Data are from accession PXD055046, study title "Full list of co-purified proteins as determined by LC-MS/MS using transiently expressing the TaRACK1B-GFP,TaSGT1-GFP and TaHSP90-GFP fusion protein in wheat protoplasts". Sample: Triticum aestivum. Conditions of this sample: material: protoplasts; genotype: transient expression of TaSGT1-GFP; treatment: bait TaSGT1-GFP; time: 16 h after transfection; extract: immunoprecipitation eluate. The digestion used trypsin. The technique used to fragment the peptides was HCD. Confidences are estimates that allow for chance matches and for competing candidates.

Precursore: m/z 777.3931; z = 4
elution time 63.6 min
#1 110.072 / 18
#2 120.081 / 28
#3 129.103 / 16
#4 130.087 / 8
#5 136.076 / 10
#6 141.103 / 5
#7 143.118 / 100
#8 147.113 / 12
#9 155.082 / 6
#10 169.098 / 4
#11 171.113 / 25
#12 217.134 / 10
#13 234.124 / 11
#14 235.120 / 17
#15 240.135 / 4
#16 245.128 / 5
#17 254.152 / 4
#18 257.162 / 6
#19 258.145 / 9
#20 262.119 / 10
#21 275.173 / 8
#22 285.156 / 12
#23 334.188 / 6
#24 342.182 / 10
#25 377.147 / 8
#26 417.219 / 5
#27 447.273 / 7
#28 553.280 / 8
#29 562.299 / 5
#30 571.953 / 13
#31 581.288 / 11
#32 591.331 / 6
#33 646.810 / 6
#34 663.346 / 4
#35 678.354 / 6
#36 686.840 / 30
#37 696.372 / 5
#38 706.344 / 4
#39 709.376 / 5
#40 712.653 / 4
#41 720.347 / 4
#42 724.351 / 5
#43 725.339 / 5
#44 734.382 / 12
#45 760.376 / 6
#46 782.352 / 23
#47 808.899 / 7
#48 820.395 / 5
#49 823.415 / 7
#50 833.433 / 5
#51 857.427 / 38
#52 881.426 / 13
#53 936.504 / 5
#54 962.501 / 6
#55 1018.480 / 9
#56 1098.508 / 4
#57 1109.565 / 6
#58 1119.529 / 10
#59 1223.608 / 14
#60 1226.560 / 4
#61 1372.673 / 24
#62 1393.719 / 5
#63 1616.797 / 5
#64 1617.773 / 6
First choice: GINFDLPHVISEAPPFPGVTHVGGDMFQK 99%
PTMs: none; Molecular formula: C143H212N36O40S; Monoisotopic mass: 3105.5382 Da; Error: +1.6 ppm; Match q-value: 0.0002; Order not shown by the fragments: G1-I2, F4-A13, P17-V19, G23-D25, M26-F27
Peak identities: {"110.072": "Imm-H", "120.081": "Imm-F", "129.103": "y1-H2O", "130.087": "y1-NH3", "141.103": "internal AP-CO", "143.118": "a2", "147.113": "y1", "155.082": "internal PG", "169.098": "internal AP", "171.113": "b2", "217.134": "internal PF-CO", "234.124": "internal NF-CO", "235.120": "internal PH", "245.128": "internal PF", "254.152": "internal PGV", "257.162": "a3", "258.145": "y2-NH3", "262.119": "internal NF", "275.173": "y2", "285.156": "b3", "334.188": "internal PHV", "342.182": "internal PPF", "377.147": "internal NFD", "447.273": "internal LPHV", "553.280": "y4", "571.953": "y16³⁺", "591.331": "internal PGVTHV", "663.346": "internal PHVISE", "686.840": "y13²⁺", "760.376": "y14²⁺", "782.352": "y7", "808.899": "y15²⁺", "857.427": "y16²⁺", "881.426": "y8", "1018.480": "y9", "1119.529": "y10", "1372.673": "y13", "1393.719": "b13", "1616.797": "y15"}